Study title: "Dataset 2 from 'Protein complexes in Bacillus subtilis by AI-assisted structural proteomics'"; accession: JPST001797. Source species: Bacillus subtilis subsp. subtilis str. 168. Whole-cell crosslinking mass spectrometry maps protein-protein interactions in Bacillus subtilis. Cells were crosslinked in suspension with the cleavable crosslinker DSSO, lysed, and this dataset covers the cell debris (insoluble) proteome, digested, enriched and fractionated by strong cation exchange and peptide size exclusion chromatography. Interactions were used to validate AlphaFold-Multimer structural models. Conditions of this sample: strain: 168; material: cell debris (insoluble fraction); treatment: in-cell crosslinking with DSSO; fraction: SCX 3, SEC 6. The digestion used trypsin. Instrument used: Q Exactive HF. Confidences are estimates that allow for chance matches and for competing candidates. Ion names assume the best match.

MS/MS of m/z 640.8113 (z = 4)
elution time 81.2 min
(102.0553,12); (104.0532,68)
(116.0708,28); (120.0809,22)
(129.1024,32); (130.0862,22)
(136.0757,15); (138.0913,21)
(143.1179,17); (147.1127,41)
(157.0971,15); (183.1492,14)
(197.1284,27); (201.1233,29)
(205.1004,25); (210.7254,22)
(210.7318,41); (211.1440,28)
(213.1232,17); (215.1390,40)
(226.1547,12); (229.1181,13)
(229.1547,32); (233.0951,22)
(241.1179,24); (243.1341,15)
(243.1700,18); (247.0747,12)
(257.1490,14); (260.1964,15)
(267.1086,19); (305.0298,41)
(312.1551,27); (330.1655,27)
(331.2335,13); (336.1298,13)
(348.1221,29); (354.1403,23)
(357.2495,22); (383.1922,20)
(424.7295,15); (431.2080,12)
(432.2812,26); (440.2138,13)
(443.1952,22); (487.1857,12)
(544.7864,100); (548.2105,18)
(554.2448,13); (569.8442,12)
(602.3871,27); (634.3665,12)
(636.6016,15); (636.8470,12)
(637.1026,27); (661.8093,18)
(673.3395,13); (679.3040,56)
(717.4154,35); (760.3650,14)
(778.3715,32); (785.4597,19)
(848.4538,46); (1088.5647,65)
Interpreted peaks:
147.1127,y1
260.1964,y2
331.2335,y3
432.2812,y4
602.3871,y6
717.4154,y7
848.4538,y8
424.7295,y8 2+
267.1086,b2
354.1403,b3
679.3040,b6
778.3715,b7
440.2138,b8 2+
129.1024,y1-H2O
130.0862,y1-NH3
243.1700,y2-NH3
336.1298,b3-H2O
548.2105,b5-H2O
760.3650,b7-H2O
431.2080,b8-H2O 2+
554.2448,b10-H2O 2+
102.0553,a1
312.1551,DIT-H2O internal
330.1655,DIT internal
348.1221,TMD internal
104.0532,M immonium
Peptide call: EHSPDLVTMDITM(+15.99)PEMDGITALK (about even); alternatively EHSPDLVTM(+15.99)DITMPEMDGITALK (less likely)
Protein: Chemotaxis protein CheY (cheY, P24072)
Location: 45-67
Neutral mass: 2559.216 Da